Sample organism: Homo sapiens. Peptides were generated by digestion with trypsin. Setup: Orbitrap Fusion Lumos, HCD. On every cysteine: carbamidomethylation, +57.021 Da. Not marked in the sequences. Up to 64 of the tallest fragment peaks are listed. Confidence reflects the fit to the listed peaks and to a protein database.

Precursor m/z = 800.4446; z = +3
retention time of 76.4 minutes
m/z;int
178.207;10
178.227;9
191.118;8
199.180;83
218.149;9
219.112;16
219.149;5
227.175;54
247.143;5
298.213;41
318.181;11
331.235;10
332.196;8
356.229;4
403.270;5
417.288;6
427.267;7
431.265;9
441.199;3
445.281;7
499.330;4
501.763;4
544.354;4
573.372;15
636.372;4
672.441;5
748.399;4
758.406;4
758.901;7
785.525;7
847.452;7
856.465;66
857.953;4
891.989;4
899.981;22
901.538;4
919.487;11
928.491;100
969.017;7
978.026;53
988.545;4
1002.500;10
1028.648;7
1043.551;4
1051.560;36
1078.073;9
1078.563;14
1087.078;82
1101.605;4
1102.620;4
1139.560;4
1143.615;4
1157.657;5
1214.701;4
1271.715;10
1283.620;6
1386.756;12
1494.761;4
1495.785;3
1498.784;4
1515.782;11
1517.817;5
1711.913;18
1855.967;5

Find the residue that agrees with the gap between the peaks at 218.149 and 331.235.
Peak-to-peak difference 113.086; matches leucine or isoleucine (L/I), residue mass 113.084.

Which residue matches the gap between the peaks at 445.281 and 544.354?
The spacing of 99.073 matches valine (V), whose residue mass is 99.068.

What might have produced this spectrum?
IIAFVGSPVEDNEKDLVK(gg)LAK (almost certain)

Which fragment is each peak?
191.118  AF-28 internal
199.180  a2
218.149  y2
219.112  AF internal
219.149  FV-28 internal
227.175  b2
247.143  FV internal
298.213  b3
318.181  AFV internal
331.235  y3
332.196  IAF internal
356.229  K(gg)L internal
417.288  a4
427.267  b4-18
431.265  IAFV internal
441.199  PVED internal
445.281  b4
544.354  b5
573.372  y4
636.372  y10^2+
672.441  y5
758.406  y12^2+
758.901  y12^2+ M+1
785.525  y6
847.452  y14-18^2+
856.465  y14^2+
899.981  y15^2+
919.487  y16-18^2+
928.491  y16^2+
969.017  y17-18^2+
978.026  y17^2+
1028.648  y8
1051.560  y18^2+
1078.073  y19-18^2+
1078.563  y19-17^2+
1087.078  y19^2+
1143.615  y20^2+
1386.756  y11
1498.784  y12-17
1711.913  y14
1855.967  y16

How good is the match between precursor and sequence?
The theoretical value, m/z 800.4442, yields a relative error of +0.5 ppm.

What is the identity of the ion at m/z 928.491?
You are looking at y16^2+ at m/z 928.491, which corresponds to the last 16 residues (GSPVEDNEKDLVKLAK), charge 2+.

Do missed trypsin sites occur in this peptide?
The enzyme failed to cut after K14, giving a count of 1.

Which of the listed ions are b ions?
b2, b3, b4 and b5.